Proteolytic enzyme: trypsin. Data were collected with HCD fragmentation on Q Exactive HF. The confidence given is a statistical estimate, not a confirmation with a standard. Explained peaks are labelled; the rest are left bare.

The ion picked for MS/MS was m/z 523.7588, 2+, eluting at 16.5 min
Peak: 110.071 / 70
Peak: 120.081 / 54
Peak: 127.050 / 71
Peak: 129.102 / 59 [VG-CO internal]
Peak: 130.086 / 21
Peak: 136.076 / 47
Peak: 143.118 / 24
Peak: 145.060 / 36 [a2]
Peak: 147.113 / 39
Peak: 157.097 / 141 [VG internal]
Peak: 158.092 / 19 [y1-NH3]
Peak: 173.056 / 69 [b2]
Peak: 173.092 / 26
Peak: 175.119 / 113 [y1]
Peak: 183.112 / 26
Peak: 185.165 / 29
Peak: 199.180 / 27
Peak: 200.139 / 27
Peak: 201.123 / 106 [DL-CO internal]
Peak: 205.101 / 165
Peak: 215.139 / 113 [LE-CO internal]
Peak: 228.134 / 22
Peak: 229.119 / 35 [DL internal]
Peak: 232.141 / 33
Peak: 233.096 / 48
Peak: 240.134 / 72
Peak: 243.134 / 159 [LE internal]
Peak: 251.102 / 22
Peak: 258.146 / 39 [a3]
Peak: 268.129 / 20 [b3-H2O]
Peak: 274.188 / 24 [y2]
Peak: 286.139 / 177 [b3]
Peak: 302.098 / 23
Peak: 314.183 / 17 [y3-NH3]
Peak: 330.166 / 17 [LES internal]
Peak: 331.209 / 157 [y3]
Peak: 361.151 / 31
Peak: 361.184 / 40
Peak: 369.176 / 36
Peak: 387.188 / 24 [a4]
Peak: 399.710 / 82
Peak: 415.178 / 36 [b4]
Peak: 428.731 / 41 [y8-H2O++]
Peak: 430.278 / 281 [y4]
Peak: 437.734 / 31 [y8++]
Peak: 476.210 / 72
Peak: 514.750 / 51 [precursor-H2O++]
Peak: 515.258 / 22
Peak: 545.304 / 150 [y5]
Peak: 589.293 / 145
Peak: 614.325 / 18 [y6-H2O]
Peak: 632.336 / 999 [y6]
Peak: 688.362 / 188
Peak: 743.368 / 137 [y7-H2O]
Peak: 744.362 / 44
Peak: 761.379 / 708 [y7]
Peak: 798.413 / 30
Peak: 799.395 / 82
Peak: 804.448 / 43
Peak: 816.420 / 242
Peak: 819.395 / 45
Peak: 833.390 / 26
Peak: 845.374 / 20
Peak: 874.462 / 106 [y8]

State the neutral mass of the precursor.
With 1.00728 as the proton mass, (m/z − 1.00728) × 2 = 1045.503 Da.

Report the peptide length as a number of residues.
The peptide has 10 residues.

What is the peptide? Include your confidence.
GDLESDVGVR
Reliability: 0.99
Runners-up: n/a
Likely co-fragmented peptide: TMQVLDEGR (2+), giving 232.141 (y2), 233.096 (b2), 361.151 (b3), 361.184 (y3), 476.210 (y4), 589.293 (y5), 688.362 (y6), 816.420 (y7)